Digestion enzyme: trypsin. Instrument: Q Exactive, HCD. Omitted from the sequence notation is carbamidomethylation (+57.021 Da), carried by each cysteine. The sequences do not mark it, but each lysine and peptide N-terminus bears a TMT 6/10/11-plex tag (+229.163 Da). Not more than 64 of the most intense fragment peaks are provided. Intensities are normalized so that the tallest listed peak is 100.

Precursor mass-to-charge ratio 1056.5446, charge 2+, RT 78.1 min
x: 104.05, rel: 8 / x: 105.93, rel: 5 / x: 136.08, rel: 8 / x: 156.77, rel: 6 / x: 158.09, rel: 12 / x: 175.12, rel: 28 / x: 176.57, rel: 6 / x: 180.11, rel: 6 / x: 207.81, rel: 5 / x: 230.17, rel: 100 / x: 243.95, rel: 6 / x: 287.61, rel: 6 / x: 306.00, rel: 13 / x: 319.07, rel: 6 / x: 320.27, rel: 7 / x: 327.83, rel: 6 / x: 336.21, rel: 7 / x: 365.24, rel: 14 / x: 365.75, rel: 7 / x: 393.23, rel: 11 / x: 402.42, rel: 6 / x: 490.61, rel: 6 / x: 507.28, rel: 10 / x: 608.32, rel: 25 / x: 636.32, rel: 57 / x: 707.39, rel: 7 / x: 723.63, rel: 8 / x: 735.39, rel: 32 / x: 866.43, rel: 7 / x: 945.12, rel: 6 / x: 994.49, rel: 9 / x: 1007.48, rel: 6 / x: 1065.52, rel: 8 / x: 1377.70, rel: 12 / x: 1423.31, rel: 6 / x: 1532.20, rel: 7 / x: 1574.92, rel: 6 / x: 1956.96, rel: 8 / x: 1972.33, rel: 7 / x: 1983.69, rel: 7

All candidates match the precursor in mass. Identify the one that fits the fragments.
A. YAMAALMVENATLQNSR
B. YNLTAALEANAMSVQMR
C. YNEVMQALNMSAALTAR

C. Counting the matched b and y ions gives 2 for A, 4 for B and 9 for C.

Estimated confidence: very high, 99%
Peak identities: 175.12 -> y1 +R; 1377.70 -> y13; 393.23 -> b1 +Y; 507.28 -> b2 +N; 636.32 -> b3 +E; 735.39 -> b4 +V; 866.43 -> b5 +M; 994.49 -> b6 +Q; 1065.52 -> b7 +A; 158.09 -> y1-NH3; 365.24 -> a1; 608.32 -> a3; 707.39 -> a4; 104.05 -> imm(M); 136.08 -> imm(Y); 230.17 -> tag ion